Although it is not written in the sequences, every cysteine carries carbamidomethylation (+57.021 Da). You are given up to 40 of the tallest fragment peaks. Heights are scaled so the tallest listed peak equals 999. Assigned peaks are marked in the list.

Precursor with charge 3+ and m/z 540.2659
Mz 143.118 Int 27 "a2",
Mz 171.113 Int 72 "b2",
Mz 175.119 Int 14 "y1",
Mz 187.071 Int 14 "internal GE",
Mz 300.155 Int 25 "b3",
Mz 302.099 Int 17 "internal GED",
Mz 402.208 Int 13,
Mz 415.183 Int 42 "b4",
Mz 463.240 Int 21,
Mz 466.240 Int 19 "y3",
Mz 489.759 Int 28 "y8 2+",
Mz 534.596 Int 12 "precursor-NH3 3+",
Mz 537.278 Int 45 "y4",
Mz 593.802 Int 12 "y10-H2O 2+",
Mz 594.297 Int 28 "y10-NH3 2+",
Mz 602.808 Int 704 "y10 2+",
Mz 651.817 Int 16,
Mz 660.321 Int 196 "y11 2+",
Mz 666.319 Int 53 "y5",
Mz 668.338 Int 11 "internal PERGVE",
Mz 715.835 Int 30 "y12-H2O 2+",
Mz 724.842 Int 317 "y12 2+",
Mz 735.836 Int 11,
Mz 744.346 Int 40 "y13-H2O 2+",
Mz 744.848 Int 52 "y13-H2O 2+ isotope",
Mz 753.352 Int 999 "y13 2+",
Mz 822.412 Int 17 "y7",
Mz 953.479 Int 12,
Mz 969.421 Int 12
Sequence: LGEDPERGVEAYQR (very strong)
Modifications: none | Molecular formula: C68H107N21O25 | Monoisotopic mass: 1617.7747 Da | Backbone bonds with an ion: 10 of 13 | Organism: Ferrimicrobium acidiphilum | Order not shown by the fragments: P5-E6, G8-V9, Y12-Q13

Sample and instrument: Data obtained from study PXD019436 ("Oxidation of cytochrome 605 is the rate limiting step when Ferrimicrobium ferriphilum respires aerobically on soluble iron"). Sample organism: Ferrimicrobium acidiphilum DSM 19497. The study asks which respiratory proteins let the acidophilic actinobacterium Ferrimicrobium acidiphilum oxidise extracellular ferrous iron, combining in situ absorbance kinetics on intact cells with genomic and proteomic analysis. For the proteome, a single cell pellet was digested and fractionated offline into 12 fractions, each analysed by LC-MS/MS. Recorded for this sample: strain: DSM 19497; material: cells. Digested with trypsin. Data were collected with HCD fragmentation on Orbitrap Fusion.